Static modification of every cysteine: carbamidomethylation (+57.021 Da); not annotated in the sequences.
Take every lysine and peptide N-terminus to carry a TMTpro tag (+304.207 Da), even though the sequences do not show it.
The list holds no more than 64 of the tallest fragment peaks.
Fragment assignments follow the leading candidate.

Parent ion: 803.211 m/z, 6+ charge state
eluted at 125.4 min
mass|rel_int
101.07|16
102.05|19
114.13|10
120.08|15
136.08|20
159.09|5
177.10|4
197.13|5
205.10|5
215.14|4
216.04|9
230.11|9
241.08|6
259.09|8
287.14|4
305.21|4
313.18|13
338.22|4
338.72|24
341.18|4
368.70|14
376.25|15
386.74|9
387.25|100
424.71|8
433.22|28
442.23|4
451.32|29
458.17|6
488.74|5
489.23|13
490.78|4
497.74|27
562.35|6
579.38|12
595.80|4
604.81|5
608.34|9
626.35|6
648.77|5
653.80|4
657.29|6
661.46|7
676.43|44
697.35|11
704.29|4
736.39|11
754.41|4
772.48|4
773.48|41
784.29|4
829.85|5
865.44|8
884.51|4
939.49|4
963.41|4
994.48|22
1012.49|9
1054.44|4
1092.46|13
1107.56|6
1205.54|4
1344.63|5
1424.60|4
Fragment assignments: 101.07 (Q immonium), 102.05 (E immonium), 120.08 (F immonium), 136.08 (Y immonium), 177.10 (internal-GF-CO), 197.13 (internal-IT-H2O), 205.10 (internal-GF), 215.14 (internal-IT), 216.04 (Y(ph) immonium), 230.11 (internal-TQ), 241.08 (internal-EE-H2O), 259.09 (internal-EE), 287.14 (internal-TQG), 305.21 (cleaved tag), 338.72 (y3^2+), 376.25 (b1), 387.25 (y4^2+), 451.32 (y1), 562.35 (y2-NH3), 579.38 (y2), 608.34 (b3-H3PO4), 676.43 (y3), 736.39 (b4-H3PO4), 773.48 (y4), 865.44 (b5-H3PO4), 884.51 (y5-NH3), 963.41 (b5), 994.48 (b6-H3PO4), 1092.46 (b6), 1107.56 (b7-H3PO4), 1205.54 (b7)
Peptide: AYS(ph)QEEITQGFEETGDTLYAPY(ph)STHFQLQNQPPQK, probability 40%; else AYS(ph)QEEITQGFEETGDTLY(ph)APYSTHFQLQNQPPQK, probability 35%
Positional isomers that this scan does not fully resolve.
Neutral mass: 4813.222 Da

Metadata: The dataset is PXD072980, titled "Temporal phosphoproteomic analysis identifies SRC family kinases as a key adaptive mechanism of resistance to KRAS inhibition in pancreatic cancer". The origin of the sample is Homo sapiens. Recorded for this sample: strain: Panc 04.03; material: pancreatic cancer cells. Protease for the digest: trypsin. Run on Orbitrap Exploris 480, fragmented with HCD.